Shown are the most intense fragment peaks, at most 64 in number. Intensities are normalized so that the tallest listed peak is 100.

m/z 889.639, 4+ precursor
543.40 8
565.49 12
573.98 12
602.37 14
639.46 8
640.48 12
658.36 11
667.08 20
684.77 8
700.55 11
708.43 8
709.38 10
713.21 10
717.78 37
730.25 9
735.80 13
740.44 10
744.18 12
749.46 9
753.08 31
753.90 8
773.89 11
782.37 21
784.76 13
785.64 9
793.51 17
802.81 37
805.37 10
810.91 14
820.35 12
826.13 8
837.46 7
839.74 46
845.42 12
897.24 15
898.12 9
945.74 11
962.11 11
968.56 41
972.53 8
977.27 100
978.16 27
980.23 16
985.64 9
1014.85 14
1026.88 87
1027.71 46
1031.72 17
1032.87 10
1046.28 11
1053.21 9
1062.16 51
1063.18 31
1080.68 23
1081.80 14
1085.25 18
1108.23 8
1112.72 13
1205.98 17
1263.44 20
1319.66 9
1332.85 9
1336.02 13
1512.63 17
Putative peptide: QC(cam)RPN(deam)GMWDGETAVC(cam)DN(deam)GAGHC(cam)PNPGISLGAVR
Match confidence: 0.55
Other candidates: QC(cam)RPN(deam)GMWDGETAVC(cam)DNGAGHC(cam)PN(deam)PGISLGAVR (prob. 0.15); QC(cam)RPNGMWDGETAVC(cam)DN(deam)GAGHC(cam)PN(deam)PGISLGAVR (prob. 0.05)
The site of the modification is ambiguous.
Peaks accounted for under the best match:
573.98	b9^2
602.37	y6
639.46	b5-H2O
667.08	b11^2
753.08	b13^2
782.37	y16^2
802.81	b14^2
826.13	b22^3
839.74	y17^2
845.42	b7
897.24	y18^2
977.27	y19^2
985.64	b27^3
1026.88	y20^2
1062.16	y21^2
1080.68	y11
1081.80	y11 iso1
1112.72	y22^2
1205.98	y24^2
1263.44	y25^2

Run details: Species of origin: Homo sapiens. Sample conditions: material: blood plasma, immunodepleted of 14 abundant proteins. The protease used was trypsin. How were the spectra acquired? On LTQ Orbitrap Elite, using CID. MS2 resolution: low (0.5 m/z tolerance).